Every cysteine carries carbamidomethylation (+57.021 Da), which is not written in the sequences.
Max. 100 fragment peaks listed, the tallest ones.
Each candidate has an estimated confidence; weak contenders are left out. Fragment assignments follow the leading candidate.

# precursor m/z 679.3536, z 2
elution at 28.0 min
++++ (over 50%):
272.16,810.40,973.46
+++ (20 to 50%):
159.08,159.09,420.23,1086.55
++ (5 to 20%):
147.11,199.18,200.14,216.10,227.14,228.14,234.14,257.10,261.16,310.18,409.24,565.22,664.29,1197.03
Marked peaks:
- 147.11: y1 +K
- 310.18: y2 +Y
- 409.24: y3 +V
- 810.40: y7
- 973.46: y8 +Y
- 1086.55: y9 +I
- 159.08: b2 +TG
- 272.16: b3 +L
Proposed peptide: TGLIYGSQEVYK
Estimated confidence: 0.99
Lower-ranked matches: none in contention
Modified residues: none
Bond coverage: 7 of 11
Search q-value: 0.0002
Residues whose order the peaks leave open: T1-G2, G6-E9

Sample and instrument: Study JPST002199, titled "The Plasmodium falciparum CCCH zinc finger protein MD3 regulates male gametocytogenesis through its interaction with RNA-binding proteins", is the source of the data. Sample details: organism: Plasmodium falciparum. Digested with trypsin. Fragmentation was done with HCD.